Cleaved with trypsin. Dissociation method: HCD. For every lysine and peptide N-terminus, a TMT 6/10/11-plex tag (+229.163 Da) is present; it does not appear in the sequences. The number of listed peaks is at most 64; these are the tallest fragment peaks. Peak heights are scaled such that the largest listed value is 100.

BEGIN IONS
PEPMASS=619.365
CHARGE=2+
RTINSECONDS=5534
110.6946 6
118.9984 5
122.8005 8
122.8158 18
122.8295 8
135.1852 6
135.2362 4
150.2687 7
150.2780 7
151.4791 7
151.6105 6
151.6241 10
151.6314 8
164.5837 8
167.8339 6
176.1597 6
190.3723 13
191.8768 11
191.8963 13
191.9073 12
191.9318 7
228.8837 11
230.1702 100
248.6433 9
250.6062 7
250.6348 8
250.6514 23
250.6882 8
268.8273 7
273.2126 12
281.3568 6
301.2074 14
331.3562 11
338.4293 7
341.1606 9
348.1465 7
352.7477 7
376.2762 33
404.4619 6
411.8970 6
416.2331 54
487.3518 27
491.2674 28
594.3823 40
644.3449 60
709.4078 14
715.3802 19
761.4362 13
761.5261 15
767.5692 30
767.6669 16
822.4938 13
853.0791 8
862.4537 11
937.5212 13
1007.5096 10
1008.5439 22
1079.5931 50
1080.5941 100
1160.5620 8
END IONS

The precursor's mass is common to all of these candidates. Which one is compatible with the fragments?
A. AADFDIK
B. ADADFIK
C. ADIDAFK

C, namely ADIDAFK. Matched b and y ion counts: 4 for A, 6 for B and 10 for C.

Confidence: almost certain
Assignments: 230.1702 = cleaved tag; 273.2126 = a1; 301.2074 = b1; 376.2762 = y1; 416.2331 = b2; 594.3823 = y3; 644.3449 = b4; 709.4078 = y4; 715.3802 = b5; 822.4938 = y5; 862.4537 = b6; 937.5212 = y6